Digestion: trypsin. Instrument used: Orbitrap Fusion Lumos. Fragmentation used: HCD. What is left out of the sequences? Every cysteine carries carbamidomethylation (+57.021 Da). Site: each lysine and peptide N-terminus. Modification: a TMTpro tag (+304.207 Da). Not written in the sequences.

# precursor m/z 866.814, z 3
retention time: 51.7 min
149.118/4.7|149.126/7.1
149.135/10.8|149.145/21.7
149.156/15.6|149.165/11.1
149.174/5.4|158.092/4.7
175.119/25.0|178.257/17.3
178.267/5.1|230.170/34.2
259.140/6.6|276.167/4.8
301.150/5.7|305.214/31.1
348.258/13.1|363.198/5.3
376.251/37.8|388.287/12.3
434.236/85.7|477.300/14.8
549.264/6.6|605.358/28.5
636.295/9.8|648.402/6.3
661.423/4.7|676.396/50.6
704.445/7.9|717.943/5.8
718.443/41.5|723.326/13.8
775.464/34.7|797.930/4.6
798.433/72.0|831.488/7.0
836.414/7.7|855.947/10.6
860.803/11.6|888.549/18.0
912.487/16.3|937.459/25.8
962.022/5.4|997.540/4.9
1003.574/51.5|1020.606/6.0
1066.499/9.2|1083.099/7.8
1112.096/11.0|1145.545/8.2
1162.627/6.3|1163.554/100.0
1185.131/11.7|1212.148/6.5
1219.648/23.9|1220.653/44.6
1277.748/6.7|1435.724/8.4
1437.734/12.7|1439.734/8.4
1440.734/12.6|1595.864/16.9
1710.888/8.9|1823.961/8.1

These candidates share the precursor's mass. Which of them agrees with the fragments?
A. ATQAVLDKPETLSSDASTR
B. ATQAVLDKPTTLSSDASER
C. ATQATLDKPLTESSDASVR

A, ATQAVLDKPETLSSDASTR. b and y ion matches: 30 for A, 20 for B and 8 for C.

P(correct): 0.99
Interpreted peaks: [(158.092, "y1-NH3"), (175.119, "y1"), (259.140, "y2-NH3"), (276.167, "y2"), (301.150, "int TQA"), (305.214, "whole tag"), (348.258, "a1"), (363.198, "y3"), (376.251, "b1"), (434.236, "y4"), (477.300, "b2"), (549.264, "y5"), (605.358, "b3"), (636.295, "y6"), (648.402, "a4"), (661.423, "int LDK"), (676.396, "b4"), (718.443, "b8^2"), (723.326, "y7"), (775.464, "b5"), (798.433, "y12^2"), (831.488, "b10^2"), (836.414, "y8"), (855.947, "y13^2"), (860.803, "prec-H2O^3"), (888.549, "b6"), (912.487, "y14^2"), (937.459, "y9"), (962.022, "y15^2"), (997.540, "y16^2"), (1003.574, "b7"), (1066.499, "y10"), (1083.099, "b15^2"), (1112.096, "y18^2"), (1145.545, "y11-H2O"), (1163.554, "y11"), (1595.864, "y12"), (1710.888, "y13"), (1823.961, "y14")]